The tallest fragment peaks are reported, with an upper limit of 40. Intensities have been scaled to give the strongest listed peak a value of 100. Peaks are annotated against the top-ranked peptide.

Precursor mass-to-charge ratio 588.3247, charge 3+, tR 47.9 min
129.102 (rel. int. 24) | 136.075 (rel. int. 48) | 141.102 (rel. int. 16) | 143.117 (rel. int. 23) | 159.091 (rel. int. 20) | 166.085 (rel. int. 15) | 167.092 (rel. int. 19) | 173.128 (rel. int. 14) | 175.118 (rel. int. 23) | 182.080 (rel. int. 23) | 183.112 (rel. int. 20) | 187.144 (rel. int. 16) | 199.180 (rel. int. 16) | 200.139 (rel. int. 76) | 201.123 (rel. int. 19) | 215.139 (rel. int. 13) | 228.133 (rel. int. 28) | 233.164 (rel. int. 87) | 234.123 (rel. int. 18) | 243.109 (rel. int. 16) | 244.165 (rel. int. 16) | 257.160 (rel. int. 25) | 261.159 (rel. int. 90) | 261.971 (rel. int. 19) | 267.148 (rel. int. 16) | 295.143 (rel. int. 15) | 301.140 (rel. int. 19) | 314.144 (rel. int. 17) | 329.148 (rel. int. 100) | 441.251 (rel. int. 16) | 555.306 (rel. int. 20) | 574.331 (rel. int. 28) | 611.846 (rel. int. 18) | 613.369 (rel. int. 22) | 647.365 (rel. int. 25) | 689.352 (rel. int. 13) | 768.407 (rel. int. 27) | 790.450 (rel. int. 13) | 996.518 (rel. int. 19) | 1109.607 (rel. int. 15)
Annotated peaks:
| m/z | ion |
|---|---|
| 175.118 | y1 |
| 574.331 | y6 |
| 768.407 | y7 |
| 441.251 | y8++ |
| 996.518 | y9 |
| 1109.607 | y10 |
| 555.306 | y10++ |
| 611.846 | y11++ |
| 647.365 | y12++ |
| 228.133 | b2 |
| 200.139 | a2 |
| 314.144 | int NQA |
Assignment: NLNQALLDLH[Carbamidomethyl]ALGSAR - 75%

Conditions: Sample details: material: liver. Digestion of the proteins employed trypsin. Tandem mass spectra were obtained by HCD.